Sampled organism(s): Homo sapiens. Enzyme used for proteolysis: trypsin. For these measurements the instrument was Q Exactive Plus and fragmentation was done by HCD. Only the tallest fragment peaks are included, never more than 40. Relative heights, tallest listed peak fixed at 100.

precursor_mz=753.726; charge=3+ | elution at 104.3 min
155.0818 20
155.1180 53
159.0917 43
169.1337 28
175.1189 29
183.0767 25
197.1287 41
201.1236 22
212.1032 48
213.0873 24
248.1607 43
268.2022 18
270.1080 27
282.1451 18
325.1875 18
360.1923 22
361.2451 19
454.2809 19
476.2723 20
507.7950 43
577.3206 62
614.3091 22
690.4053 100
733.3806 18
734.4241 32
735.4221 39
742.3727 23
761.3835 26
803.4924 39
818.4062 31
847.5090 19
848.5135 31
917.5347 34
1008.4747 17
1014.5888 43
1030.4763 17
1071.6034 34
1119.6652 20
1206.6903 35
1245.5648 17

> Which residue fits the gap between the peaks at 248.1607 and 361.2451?
Gap of 113.0844 observed, consistent with residue mass 113.0841 for leucine or isoleucine (L/I).

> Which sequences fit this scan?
{"(+26)-KIWC(cam)FGPDGTGPNILTDITK": "90%"}

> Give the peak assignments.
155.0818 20 internal-GP
155.1180 53 b1+
159.0917 43 imm W
169.1337 28 unassigned
175.1189 29 unassigned
183.0767 25 unassigned
197.1287 41 unassigned
201.1236 22 unassigned
212.1032 48 internal-PN
213.0873 24 internal-PD
248.1607 43 y2+
268.2022 18 b2+
270.1080 27 internal-GPD
282.1451 18 unassigned
325.1875 18 internal-PNI
360.1923 22 unassigned
361.2451 19 y3+
454.2809 19 b3+
476.2723 20 y4+
507.7950 43 y9++
577.3206 62 y5+
614.3091 22 b4+
690.4053 100 y6+
733.3806 18 unassigned
734.4241 32 unassigned
735.4221 39 unassigned
742.3727 23 unassigned
761.3835 26 b5+
803.4924 39 y7+
818.4062 31 b6+
847.5090 19 unassigned
848.5135 31 unassigned
917.5347 34 y8+
1008.4747 17 unassigned
1014.5888 43 y9+
1030.4763 17 b8+
1071.6034 34 y10+
1119.6652 20 unassigned
1206.6903 35 unassigned
1245.5648 17 b11+